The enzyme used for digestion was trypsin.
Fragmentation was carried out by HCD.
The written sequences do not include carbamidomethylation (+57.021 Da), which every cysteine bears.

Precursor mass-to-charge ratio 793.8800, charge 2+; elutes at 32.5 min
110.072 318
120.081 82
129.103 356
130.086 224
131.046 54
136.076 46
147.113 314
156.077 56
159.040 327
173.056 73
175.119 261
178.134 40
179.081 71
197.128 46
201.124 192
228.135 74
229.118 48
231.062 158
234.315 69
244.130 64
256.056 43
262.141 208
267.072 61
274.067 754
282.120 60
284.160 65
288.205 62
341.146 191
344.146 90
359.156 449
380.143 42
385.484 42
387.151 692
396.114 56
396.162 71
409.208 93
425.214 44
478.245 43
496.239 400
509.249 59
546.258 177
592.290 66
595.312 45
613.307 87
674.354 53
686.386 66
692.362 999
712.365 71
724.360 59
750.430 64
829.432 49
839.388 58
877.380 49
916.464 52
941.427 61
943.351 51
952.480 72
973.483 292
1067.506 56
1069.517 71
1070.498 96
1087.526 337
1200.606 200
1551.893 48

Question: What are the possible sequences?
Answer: [+43.0058]-DDILNGSHPVSFDK (confidence 99%)

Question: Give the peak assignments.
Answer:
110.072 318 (Imm-H)
120.081 82 (Imm-F)
129.103 356 (y1-18)
130.086 224 (y1-17)
131.046 54 (a1)
136.076 46 (unassigned)
147.113 314 (y1)
156.077 56 (unassigned)
159.040 327 (b1)
173.056 73 (unassigned)
175.119 261 (unassigned)
178.134 40 (unassigned)
179.081 71 (unassigned)
197.128 46 (int. PV)
201.124 192 (int. DI-28)
228.135 74 (int. LN)
229.118 48 (int. DI)
231.062 158 (unassigned)
234.315 69 (unassigned)
244.130 64 (y2-18)
256.056 43 (b2-18)
262.141 208 (y2)
267.072 61 (unassigned)
274.067 754 (b2)
282.120 60 (int. GSH)
284.160 65 (int. PVS)
288.205 62 (unassigned)
341.146 191 (unassigned)
344.146 90 (unassigned)
359.156 449 (a3)
380.143 42 (unassigned)
385.484 42 (unassigned)
387.151 692 (b3)
396.114 56 (unassigned)
396.162 71 (int. NGSH)
409.208 93 (y3)
425.214 44 (unassigned)
478.245 43 (y9-18^2)
496.239 400 (y4)
509.249 59 (unassigned)
546.258 177 (b10^2)
592.290 66 (y11-17^2)
595.312 45 (y5)
613.307 87 (unassigned)
674.354 53 (y6-18)
686.386 66 (unassigned)
692.362 999 (y6)
712.365 71 (unassigned)
724.360 59 (unassigned)
750.430 64 (unassigned)
829.432 49 (y7)
839.388 58 (unassigned)
877.380 49 (b8-18)
916.464 52 (y8)
941.427 61 (unassigned)
943.351 51 (unassigned)
952.480 72 (unassigned)
973.483 292 (y9)
1067.506 56 (unassigned)
1069.517 71 (y10-18)
1070.498 96 (y10-17)
1087.526 337 (y10)
1200.606 200 (y11)
1551.893 48 (unassigned)

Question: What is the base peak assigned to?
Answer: The annotation at m/z 692.362 is y6, which stands for the last 6 residues (PVSFDK), charge 1+.

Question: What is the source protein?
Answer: Talin-1 (TLN1, Q9Y490), residues 221 to 234.

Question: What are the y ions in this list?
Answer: y1, y2, y3, y4, y5, y6, y7, y8, y9, y10 and y11.